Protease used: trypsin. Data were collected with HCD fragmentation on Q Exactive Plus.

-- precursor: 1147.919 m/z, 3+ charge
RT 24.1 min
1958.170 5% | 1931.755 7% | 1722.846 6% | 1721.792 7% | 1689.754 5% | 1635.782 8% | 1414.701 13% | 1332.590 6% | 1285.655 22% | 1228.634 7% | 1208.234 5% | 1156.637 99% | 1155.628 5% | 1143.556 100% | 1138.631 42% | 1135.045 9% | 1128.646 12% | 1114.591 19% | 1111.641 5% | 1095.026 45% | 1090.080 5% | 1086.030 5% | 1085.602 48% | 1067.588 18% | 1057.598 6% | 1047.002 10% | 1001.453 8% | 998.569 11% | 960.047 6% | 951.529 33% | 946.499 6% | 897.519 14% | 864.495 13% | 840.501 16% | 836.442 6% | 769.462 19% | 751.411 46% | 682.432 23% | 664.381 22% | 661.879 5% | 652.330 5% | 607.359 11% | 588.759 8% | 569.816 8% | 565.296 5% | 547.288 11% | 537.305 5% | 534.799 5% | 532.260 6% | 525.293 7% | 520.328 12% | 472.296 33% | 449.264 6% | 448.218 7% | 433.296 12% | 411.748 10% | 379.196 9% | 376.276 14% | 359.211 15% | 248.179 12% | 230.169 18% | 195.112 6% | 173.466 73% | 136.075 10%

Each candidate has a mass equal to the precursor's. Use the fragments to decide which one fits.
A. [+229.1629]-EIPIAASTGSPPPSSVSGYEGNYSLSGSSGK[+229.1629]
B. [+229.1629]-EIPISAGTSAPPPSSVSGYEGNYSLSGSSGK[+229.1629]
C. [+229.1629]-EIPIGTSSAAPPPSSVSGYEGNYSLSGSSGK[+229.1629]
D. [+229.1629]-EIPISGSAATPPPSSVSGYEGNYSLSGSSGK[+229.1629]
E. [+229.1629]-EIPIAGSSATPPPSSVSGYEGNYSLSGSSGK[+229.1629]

Option: B; peptide: [+229.1629]-EIPISAGTSAPPPSSVSGYEGNYSLSGSSGK[+229.1629].

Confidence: very strong
Assignments: {"376.276": "y1 +K[+229.1629]", "433.296": "y2 +G", "520.328": "y3 +S", "607.359": "y4 +S", "664.381": "y5 +G", "751.411": "y6 +S", "864.495": "y7 +L", "951.529": "y8 +S", "1114.591": "y9 +Y", "1228.634": "y10 +N", "1285.655": "y11 +G", "1414.701": "y12 +E", "1095.026": "y20 2+", "1143.556": "y21 2+ +P", "359.211": "b1 +[+229.1629]-E", "472.296": "b2 +I", "682.432": "b4 +PI", "769.462": "b5 +S", "840.501": "b6 +A", "897.519": "b7 +G", "998.569": "b8 +T", "1085.602": "b9 +S", "1156.637": "b10 +A", "1086.030": "y20-H2O 2+", "1135.045": "y21-NH3 2+", "1067.588": "b9-H2O", "1138.631": "b10-H2O", "1128.646": "a10", "195.112": "int PP", "379.196": "int PPPS", "565.296": "int PPPSSV", "136.075": "immonium Y", "230.169": "cleaved tag"}